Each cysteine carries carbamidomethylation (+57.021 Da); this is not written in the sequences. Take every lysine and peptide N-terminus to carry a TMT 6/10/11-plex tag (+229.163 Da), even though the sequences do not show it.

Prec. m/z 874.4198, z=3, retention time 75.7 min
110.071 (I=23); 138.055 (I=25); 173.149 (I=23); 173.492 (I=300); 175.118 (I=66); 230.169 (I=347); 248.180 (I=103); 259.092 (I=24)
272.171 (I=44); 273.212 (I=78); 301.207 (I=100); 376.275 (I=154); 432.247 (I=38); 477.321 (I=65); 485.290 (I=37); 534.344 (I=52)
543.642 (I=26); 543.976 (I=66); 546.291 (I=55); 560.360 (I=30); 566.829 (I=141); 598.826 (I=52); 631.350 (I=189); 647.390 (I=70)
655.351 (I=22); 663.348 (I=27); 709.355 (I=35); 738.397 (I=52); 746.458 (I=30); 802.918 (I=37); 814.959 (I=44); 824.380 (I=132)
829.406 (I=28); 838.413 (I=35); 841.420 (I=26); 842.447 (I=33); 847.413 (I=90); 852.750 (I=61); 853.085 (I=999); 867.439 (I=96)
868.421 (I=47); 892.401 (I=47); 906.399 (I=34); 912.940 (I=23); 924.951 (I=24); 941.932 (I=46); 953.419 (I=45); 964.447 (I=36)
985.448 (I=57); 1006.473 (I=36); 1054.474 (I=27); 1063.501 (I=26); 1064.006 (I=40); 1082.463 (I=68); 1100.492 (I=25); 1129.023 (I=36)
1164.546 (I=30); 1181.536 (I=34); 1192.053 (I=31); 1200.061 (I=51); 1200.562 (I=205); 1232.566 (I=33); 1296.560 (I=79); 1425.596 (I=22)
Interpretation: AMNYDEEVDETREVSM(ox)TK
Match probability: 99%
Mods: oxidation on M16
Molecular formula: C103[13C]8H179N25[15N]2O41S2
Calculated mass: 2620.2402 Da
Precursor error: -1.0 ppm
Explained intensity: 58%
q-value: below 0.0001
Precursor neutral mass: 2620.238 Da
Residues the ladder does not order: T11-E13, V14-M16
Fragment matches:
* 376.275 = y1 +K
* 477.321 = y2 +T
* 598.826 = y8++
* 663.348 = y9++ +E
* 301.207 = b1 +A
* 432.247 = b2 +M
* 546.291 = b3 +N
* 709.355 = b4 +Y
* 824.380 = b5 +D
* 953.419 = b6 +E
* 1082.463 = b7 +E
* 1181.536 = b8 +V
* 1296.560 = b9 +D
* 1425.596 = b10 +E
* 906.399 = b13++ +TRE
* 560.360 = y3-CH4SO
* 647.390 = y4-CH4SO
* 746.458 = y5-CH4SO
* 566.829 = y8-CH4SO++
* 631.350 = y9-CH4SO++
* 273.212 = a1
* 1054.474 = a7
* 853.085 = parent-CH4SO+++
* 868.421 = parent-H2O+++
* 230.169 = tag ion

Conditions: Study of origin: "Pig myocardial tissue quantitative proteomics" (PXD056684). Species: Sus scrofa domesticus. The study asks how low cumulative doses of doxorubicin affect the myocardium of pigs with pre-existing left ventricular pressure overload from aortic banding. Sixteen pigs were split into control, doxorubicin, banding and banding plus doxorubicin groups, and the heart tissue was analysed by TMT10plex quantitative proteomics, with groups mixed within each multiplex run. Sample conditions: strain: Large White; material: myocardial tissue. The proteins underwent trypsin digestion. Instrument: Orbitrap Fusion, HCD.